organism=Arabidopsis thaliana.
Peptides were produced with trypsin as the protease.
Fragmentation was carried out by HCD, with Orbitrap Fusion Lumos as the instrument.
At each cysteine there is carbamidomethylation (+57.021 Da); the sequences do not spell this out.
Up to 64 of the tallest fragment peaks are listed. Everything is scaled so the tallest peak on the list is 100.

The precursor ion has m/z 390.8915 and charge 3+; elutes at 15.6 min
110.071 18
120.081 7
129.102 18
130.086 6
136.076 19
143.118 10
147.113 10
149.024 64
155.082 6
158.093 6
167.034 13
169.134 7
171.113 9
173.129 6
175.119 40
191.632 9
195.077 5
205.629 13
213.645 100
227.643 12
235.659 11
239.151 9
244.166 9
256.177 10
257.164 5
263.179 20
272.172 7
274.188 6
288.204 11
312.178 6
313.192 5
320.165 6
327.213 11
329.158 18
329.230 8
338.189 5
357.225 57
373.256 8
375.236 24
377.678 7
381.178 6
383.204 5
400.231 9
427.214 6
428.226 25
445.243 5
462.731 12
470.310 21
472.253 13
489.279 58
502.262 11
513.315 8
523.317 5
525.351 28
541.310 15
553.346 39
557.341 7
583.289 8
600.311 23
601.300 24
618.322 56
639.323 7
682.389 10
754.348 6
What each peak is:
120.081	b2-NH3^2
158.093	y1-NH3
175.119	y1
227.643	b4^2
239.151	b2-NH3
256.177	b2
288.204	y2
329.230	a3
357.225	b3
375.236	y3
472.253	y4-NH3
489.279	y4
525.351	a5
553.346	b5
600.311	y5-H2O
601.300	y5-NH3
618.322	y5
682.389	b6
Suggested sequence: VRTPVENSLR - high
Elemental formula: C49H87N17O16 | Precursor mass error: +0.9 ppm | Matched intensity: 42% | Bonds covered: 8 of 9 | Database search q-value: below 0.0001 | Observed mass: 1169.653 Da | Stretches of unproven order: V1-R2
Apparently also in the isolation window: GRDVIVAVDHGPNSK (4+), giving y1 147.113, b3 329.158, b4 428.226, y4 445.243, y5 502.262, b5 541.310, y6 639.323, y7 754.348